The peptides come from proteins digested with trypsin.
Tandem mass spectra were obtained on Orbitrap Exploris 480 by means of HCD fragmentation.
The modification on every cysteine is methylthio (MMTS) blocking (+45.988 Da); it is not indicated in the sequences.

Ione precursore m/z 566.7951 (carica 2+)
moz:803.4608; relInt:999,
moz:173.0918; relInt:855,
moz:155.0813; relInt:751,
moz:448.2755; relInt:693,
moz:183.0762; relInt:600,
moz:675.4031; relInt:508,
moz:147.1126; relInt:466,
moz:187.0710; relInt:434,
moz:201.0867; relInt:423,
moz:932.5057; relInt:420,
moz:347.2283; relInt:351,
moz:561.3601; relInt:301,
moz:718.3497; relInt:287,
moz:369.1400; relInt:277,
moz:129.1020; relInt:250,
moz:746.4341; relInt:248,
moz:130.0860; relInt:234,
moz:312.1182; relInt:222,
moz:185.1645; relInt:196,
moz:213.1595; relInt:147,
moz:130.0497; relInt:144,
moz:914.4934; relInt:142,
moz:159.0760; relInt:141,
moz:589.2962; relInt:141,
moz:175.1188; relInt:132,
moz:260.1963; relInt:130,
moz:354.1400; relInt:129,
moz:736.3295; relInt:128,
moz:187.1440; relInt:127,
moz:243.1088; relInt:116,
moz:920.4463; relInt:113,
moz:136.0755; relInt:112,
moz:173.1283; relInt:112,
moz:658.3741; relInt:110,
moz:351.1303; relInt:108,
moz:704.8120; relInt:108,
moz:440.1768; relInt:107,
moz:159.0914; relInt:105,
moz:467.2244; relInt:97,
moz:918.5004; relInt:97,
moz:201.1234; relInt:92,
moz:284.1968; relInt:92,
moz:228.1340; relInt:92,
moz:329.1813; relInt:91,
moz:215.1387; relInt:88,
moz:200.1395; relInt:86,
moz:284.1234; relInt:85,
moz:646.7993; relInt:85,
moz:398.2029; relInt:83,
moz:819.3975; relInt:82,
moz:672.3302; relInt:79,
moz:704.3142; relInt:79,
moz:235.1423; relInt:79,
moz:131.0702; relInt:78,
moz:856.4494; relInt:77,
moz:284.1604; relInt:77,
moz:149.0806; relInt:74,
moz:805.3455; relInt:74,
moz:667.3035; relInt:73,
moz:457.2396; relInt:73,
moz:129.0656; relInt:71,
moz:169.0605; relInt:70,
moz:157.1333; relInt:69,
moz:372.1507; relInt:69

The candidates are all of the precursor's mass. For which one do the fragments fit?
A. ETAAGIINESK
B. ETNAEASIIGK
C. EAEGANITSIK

(C)
Matched b and y ion counts: 1 for A, 1 for B and 10 for C.

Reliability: 0.99
Fragment assignments: 129.0656 [internal GA], 129.1020 [y1-H2O+], 130.0860 [y1-NH3+], 147.1126 [y1+], 159.0760 [internal EG-CO], 169.0605 [internal EG-H2O], 173.0918 [a2+], 173.1283 [internal SI-CO], 183.0762 [b2-H2O+], 187.0710 [internal EG], 187.1440 [internal IT-CO], 200.1395 [internal NI-CO], 201.0867 [b2+], 201.1234 [internal SI], 215.1387 [internal IT], 228.1340 [internal NI], 243.1088 [internal GAN], 260.1963 [y2+], 312.1182 [b3-H2O+], 329.1813 [internal NIT], 347.2283 [y3+], 369.1400 [b4-H2O+], 372.1507 [internal EGAN], 440.1768 [b5-H2O+], 448.2755 [y4+], 561.3601 [y5+], 658.3741 [y6-NH3+], 667.3035 [b7-H2O+], 675.4031 [y6+], 746.4341 [y7+], 803.4608 [y8+], 914.4934 [y9-H2O+], 932.5057 [y9+]